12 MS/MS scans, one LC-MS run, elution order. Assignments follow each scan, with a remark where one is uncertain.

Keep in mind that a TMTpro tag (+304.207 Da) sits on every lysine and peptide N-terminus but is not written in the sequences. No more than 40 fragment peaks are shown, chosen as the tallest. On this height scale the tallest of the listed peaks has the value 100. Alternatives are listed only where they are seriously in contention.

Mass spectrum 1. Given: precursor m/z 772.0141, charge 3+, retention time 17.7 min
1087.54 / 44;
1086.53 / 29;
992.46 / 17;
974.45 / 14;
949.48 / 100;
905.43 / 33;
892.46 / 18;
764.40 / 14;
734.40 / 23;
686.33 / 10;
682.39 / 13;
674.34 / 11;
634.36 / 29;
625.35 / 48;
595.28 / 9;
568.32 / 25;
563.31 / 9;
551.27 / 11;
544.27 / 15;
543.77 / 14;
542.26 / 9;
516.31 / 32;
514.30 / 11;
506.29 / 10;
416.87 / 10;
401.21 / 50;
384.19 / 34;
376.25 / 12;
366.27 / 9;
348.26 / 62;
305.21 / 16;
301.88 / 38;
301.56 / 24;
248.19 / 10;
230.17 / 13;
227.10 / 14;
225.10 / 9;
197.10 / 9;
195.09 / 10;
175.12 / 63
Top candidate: GGSGGS(+79.97)TDSHHGGASYIPER via the M+1 peak
Estimated probability: 45%
Runners-up: GGSGGST(+79.97)DSHHGGASYIPER via the M+1 peak [45%]; GGSGGSTDS(+79.97)HHGGASYIPER via the M+1 peak [10%]
The doubt is over which residue is modified.
Protein match: SH3 and multiple ankyrin repeat domains protein 1 (Shank1, D3YZU1)
Observed mass: 2313.020 Da (M+1 peak)
What each peak is, assuming the first:
175.12  y1
195.09  int HG
197.10  int SH-CO
225.10  int SH
227.10  int PE
305.21  cleaved tag
384.19  y3-NH3
401.21  y3
506.29  b3
514.30  y4
543.77  y10++
544.27  y10++ iso1
563.31  b4
764.40  y6
892.46  y8
905.43  b8-H3PO4
949.48  y9
992.46  b9-H3PO4
1086.53  y10
1087.54  y10 iso1

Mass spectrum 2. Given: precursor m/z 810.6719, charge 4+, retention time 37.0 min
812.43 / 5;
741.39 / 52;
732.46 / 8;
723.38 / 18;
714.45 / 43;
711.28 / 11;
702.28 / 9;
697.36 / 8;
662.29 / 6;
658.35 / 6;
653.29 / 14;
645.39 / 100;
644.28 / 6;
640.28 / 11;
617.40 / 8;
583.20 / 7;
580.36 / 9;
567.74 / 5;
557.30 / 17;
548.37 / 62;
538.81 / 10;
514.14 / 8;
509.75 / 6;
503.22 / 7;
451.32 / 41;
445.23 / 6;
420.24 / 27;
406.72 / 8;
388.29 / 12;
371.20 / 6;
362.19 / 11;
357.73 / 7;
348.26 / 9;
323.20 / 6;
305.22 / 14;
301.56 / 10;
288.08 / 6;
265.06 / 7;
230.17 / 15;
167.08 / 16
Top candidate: RPEAVQNTS(+79.97)VDASEDQKDEK via the M+1 peak
Estimated probability: 20%
Runners-up: RPEAVQNTSVDAS(+79.97)EDQKDEK via the M+1 peak [15%]; RPEAVQNT(+79.97)SVDASEDQKDEK via the M+1 peak [15%]; VERKDSEGPFPAEIAT(+79.97)DEEK [10%]
Observed mass: 3238.658 Da (M+1 peak)
What each peak is, assuming the first:
305.22  cleaved tag
451.32  y1
580.36  y2

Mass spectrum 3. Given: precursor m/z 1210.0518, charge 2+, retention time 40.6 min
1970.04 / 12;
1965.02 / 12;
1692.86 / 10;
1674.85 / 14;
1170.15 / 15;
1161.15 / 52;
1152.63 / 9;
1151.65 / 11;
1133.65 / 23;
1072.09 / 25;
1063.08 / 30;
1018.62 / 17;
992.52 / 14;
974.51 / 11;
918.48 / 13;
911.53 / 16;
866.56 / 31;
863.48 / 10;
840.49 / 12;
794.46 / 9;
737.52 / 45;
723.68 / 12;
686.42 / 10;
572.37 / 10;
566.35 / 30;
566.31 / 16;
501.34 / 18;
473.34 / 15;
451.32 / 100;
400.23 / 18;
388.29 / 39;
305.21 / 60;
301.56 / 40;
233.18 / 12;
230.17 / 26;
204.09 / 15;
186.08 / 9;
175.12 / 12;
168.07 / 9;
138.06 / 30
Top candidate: KES(+79.97)T(+79.97)DES(+79.97)EVDK
Estimated probability: 95%
Error: +2.6 ppm
Protein match: Leucine-rich repeat-containing protein 7 (Lrrc7, Q80TE7)
Observed mass: 2418.089 Da
Stretches of unproven order: S3-S7, E8-V9
What each peak is:
305.21  cleaved tag
451.32  y1
566.35  y2
737.52  b1
794.46  y4
863.48  y5-H3PO4
866.56  b2
992.52  y6-H3PO4

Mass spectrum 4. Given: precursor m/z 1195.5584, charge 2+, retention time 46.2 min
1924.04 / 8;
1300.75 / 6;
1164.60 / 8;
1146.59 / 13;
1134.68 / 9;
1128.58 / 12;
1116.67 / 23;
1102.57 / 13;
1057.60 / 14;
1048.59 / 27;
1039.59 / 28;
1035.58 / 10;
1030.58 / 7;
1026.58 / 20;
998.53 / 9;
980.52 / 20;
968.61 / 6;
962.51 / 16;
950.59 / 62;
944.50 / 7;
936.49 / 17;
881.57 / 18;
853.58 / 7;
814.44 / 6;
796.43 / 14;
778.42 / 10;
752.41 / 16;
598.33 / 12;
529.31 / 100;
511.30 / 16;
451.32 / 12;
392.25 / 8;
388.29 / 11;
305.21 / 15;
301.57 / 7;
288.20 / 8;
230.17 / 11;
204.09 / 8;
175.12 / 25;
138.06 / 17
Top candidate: SGKSPS(+79.97)PS(+79.97)PTS(+79.97)PGSLR
Estimated probability: 85%
Runners-up: SGKS(+79.97)PS(+79.97)PSPTS(+79.97)PGSLR [5%]
The doubt is over which residue is modified.
Error: +1.9 ppm
Protein match: Serine/threonine-protein kinase DCLK1 (Dclk1, Q9JLM8)
Observed mass: 2389.102 Da
Stretches of unproven order: G2-K3, P5-S11, P12-S14
What each peak is, assuming the first:
175.12  y1
288.20  y2
305.21  cleaved tag
392.25  b1
511.30  y5-H2O
529.31  y5
598.33  y6-H3PO4
796.43  y8-H3PO4
853.58  a3
881.57  b3
950.59  b4-H2O
968.61  b4
1134.68  b6-H3PO4

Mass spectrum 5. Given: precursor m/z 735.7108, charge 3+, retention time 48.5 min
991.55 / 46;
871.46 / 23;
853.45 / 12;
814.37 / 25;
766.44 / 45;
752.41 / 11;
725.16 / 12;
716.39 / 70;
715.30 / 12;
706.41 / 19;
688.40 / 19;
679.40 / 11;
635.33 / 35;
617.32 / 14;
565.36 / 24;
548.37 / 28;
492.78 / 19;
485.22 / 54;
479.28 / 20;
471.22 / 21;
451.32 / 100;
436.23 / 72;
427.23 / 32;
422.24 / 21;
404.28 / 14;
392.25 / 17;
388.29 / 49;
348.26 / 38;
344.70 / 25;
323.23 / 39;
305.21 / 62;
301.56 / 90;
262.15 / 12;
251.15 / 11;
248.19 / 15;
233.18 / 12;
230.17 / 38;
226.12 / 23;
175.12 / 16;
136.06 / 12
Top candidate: SSS(+79.97)SVHLMPQSNNK via the M+1 peak
Estimated probability: 85%
Runners-up: SSSS(+79.97)VHLMPQSNNK via the M+1 peak [10%]; SS(+79.97)SSVHLMPQSNNK via the M+1 peak [5%]
The doubt is over which residue is modified.
Protein match: Calcium/calmodulin-dependent protein kinase type II subunit gamma (Camk2g, Q923T9)
Observed mass: 2204.111 Da (M+1 peak)
Stretches of unproven order: S3-H6, L7-M8, P9-Q10
What each peak is, assuming the first:
226.12  int PQ
251.15  int HL
305.21  cleaved tag
392.25  b1
436.23  b6-H3PO4++
451.32  y1
479.28  b2
485.22  b6++
492.78  b7-H3PO4++
565.36  y2
635.33  b4-H3PO4
679.40  y3
715.30  b4-H2O
766.44  y4
814.37  b5-H2O
871.46  b6-H3PO4
991.55  y6

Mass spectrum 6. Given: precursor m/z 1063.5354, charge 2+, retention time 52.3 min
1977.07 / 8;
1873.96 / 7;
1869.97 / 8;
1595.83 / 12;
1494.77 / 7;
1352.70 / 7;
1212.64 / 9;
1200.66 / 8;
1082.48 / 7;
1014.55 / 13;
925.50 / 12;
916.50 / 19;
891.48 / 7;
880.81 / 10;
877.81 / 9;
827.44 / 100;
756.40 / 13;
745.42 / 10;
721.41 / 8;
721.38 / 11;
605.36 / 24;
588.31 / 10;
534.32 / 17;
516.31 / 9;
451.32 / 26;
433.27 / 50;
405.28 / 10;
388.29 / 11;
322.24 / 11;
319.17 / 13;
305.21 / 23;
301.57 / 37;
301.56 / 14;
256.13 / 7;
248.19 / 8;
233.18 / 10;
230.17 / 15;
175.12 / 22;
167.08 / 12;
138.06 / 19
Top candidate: QTAAS(+79.97)AGLVDAPAPSAASR via the M+1 peak
Estimated probability: 90%
Protein match: Synapsin-2 (Syn2, Q64332)
Observed mass: 2125.056 Da (M+1 peak)
Stretches of unproven order: A4-D10, P12-A13, P14-S18
What each peak is:
175.12  y1
256.13  int APS
305.21  cleaved tag
405.28  a1
433.27  b1
516.31  b2-H2O
534.32  b2
588.31  y6
605.36  b3
745.42  b5-H3PO4
756.40  y8
827.44  y9
1200.66  b10-H3PO4

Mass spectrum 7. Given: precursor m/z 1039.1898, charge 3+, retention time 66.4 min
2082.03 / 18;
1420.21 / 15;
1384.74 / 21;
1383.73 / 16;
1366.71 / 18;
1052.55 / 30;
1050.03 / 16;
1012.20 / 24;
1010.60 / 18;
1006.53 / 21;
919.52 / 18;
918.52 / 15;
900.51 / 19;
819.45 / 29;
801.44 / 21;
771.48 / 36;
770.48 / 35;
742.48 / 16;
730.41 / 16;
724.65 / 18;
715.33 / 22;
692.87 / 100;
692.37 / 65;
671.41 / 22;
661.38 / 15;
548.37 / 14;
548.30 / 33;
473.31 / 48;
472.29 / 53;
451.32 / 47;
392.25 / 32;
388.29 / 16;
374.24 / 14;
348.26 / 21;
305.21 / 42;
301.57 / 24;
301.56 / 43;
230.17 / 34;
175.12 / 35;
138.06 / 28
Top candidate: SSS(+79.97)ISAVPSSQSLDSVQPEQSRPVTR via the M+2 peak
Estimated probability: 45%
Runners-up: SSSIS(+79.97)AVPSSQSLDSVQPEQSRPVTR via the M+2 peak [25%]; SS(+79.97)SISAVPSSQSLDSVQPEQSRPVTR via the M+2 peak [15%]
The doubt is over which residue is modified.
Protein match: Microtubule-associated tumor suppressor candidate 2 homolog (Mtus2, Q3UHD3)
Observed mass: 3114.548 Da (M+2 peak)
What each peak is, assuming the first:
175.12  y1
305.21  cleaved tag
392.25  b1
472.29  y4
548.30  b3-H3PO4
661.38  b4-H3PO4
692.37  y12++
692.87  y12++ iso1
819.45  b6-H3PO4
918.52  b7-H3PO4
919.52  b7-H3PO4 iso1
1052.55  y9-NH3
1366.71  y12-NH3
1383.73  y12
1384.74  y12 iso1

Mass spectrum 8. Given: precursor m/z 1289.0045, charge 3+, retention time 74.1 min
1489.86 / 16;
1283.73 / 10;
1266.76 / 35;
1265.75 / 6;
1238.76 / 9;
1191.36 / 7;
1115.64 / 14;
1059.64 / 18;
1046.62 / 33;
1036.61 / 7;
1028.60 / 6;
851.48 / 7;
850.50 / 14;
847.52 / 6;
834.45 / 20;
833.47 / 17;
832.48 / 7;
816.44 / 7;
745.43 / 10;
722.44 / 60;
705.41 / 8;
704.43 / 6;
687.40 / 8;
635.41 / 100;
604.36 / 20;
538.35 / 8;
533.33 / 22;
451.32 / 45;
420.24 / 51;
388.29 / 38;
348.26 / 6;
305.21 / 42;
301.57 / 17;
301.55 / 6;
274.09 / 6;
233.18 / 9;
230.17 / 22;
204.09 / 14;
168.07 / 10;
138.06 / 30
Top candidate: DIATEKPGS(+79.97)PVKST(+79.97)PAS(+79.97)PVQSPSK
Estimated probability: 75%
Runners-up: DIATEKPGS(+79.97)PVKS(+79.97)TPAS(+79.97)PVQSPSK [20%]
The doubt is over which residue is modified.
Protein match: Beta-adducin (Add2, Q9QYB8)
Observed mass: 3863.992 Da
What each peak is, assuming the first:
305.21  cleaved tag
420.24  b1
451.32  y1
533.33  b2
538.35  y2
604.36  b3
635.41  y3
687.40  b4-H2O
704.43  y4-H2O
705.41  b4
722.44  y4
745.43  b9-H3PO4++
816.44  b5-H2O
832.48  y5-H2O
833.47  y5-NH3
834.45  b5
850.50  y5
1028.60  y7-H2O
1046.62  y7
1059.64  b12-H3PO4++
1115.64  y8-H3PO4
1238.76  a6
1266.76  b6
1283.73  y10-H3PO4
1489.86  b9-H3PO4

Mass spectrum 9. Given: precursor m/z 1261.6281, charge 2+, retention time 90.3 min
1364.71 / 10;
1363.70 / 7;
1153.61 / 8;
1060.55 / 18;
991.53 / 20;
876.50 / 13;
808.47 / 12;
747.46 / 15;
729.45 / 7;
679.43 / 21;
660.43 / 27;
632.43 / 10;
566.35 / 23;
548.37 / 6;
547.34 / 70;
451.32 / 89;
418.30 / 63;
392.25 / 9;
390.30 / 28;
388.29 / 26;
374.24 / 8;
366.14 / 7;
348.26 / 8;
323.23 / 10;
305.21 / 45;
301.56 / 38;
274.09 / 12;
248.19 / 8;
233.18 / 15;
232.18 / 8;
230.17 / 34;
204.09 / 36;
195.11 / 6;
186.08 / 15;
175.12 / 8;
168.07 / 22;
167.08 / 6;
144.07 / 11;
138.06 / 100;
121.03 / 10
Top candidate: LELSEDS(+79.97)PNSEQELDK via the M+1 peak
Estimated probability: 90%
Observed mass: 2521.242 Da (M+1 peak)
Stretches of unproven order: P8-Q12
What each peak is:
305.21  cleaved tag
390.30  a1
418.30  b1
451.32  y1
547.34  b2
566.35  y2
632.43  a3
660.43  b3
679.43  y3
729.45  b4-H2O
747.46  b4
808.47  y4
876.50  b5
991.53  b6
1060.55  b7-H3PO4
1363.70  y9
1364.71  y9 iso1

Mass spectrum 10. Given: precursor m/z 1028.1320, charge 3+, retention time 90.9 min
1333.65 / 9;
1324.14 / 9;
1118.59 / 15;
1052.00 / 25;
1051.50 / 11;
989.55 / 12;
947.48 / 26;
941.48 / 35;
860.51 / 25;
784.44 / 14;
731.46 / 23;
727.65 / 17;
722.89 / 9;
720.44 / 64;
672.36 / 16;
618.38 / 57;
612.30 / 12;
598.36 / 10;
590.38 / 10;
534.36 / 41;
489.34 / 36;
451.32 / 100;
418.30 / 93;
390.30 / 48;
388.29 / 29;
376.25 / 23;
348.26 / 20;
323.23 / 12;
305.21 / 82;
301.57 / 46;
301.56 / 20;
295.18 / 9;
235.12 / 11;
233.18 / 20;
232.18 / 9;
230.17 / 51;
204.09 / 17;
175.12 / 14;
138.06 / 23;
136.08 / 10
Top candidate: IAELEEERS(+79.97)QGSTSNS(+79.97)DWM(+15.99)K via the M+1 peak
Estimated probability: 35%
Runners-up: IAELEEERS(+79.97)QGSTS(+79.97)NSDWM(+15.99)K via the M+1 peak [20%]; IAELEEERS(+79.97)QGS(+79.97)TSNSDWM(+15.99)K via the M+1 peak [15%]; IAELEEERS(+79.97)QGST(+79.97)SNSDWM(+15.99)K via the M+1 peak [15%]
The doubt is over which residue is modified.
Protein match: Microtubule-associated protein 1B (Map1b, P14873)
Observed mass: 3081.374 Da (M+1 peak)
What each peak is, assuming the first:
305.21  cleaved tag
390.30  a1
418.30  b1
451.32  y1
489.34  b2
534.36  y2-CH4SO
590.38  a3
598.36  y2
618.38  b3
672.36  b9-H3PO4++
720.44  y3-CH4SO
731.46  b4
784.44  y3
860.51  b5
989.55  b6
1118.59  b7

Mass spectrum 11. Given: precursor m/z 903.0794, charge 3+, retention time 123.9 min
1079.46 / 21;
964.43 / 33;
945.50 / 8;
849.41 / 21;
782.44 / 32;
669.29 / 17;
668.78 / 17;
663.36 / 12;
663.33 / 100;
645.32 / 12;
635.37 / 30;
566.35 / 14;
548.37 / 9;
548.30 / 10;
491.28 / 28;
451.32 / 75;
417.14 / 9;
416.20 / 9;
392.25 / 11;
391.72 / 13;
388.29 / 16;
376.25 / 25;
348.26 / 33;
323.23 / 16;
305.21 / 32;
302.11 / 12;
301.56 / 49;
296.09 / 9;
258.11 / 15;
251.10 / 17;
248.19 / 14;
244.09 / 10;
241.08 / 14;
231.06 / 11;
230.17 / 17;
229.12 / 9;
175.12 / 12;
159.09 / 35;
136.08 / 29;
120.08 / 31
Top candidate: ADGDWDDQEVLDYFS(+79.97)DK via the M+1 peak
Estimated probability: 98%
Protein match: Bcl-2-associated transcription factor 1 (Bclaf1, Q8K019)
Observed mass: 2706.216 Da (M+1 peak)
Stretches of unproven order: Q8-S15
What each peak is:
120.08  imm(F)
136.08  imm(Y)
159.09  imm(W)
229.12  int EV
231.06  int DD
244.09  int DQ
258.11  int QE
302.11  int DW
305.21  cleaved tag
348.26  a1
376.25  b1
391.72  y4-H3PO4++
417.14  int DWD
451.32  y1
491.28  b2
548.30  b3
566.35  y2
635.37  y3-H3PO4
645.32  b4-H2O
663.33  b4
782.44  y4-H3PO4
849.41  b5
945.50  y5-H3PO4
964.43  b6
1079.46  b7

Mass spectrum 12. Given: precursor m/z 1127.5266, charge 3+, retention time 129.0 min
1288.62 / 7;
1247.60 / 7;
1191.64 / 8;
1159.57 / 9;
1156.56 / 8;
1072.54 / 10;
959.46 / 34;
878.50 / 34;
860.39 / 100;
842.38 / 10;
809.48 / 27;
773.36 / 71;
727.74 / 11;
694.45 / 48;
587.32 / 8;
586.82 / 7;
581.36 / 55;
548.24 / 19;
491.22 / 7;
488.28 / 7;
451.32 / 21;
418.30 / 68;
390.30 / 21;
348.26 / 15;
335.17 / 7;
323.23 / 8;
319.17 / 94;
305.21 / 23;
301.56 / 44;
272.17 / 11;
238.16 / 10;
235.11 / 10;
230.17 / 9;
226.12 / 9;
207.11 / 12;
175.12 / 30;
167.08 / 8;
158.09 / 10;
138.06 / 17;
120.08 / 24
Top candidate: IYIDS(+79.97)PTNTSISAASFS(+79.97)SLVSPQGGDGSR via the M+2 peak
Estimated probability: 25%
Runners-up: IYIDS(+79.97)PTNTSISAAS(+79.97)FSSLVSPQGGDGSR via the M+2 peak [20%]; IYIDS(+79.97)PTNTS(+79.97)ISAASFSSLVSPQGGDGSR via the M+2 peak [20%]; IYIDS(+79.97)PTNTSIS(+79.97)AASFSSLVSPQGGDGSR via the M+2 peak [15%]
The doubt is over which residue is modified.
Observed mass: 3379.558 Da (M+2 peak)
What each peak is, assuming the first:
120.08  imm(F)
158.09  y1-NH3
175.12  y1
207.11  int SF-CO
226.12  int PQ
235.11  int SF
305.21  cleaved tag
319.17  y3
390.30  a1
418.30  b1
491.22  y5
548.24  y6
581.36  b2
694.45  b3
773.36  y8
809.48  b4
842.38  y9-H2O
860.39  y9
878.50  b5-H3PO4
959.46  y10
1072.54  y11
1156.56  b7-H2O
1159.57  y12
1288.62  b8

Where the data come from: Source organism: Mus musculus. Experimental condition: material: brain. Protease used: trypsin. The mass spectrometer used was Q Exactive HF, with HCD as the fragmentation method.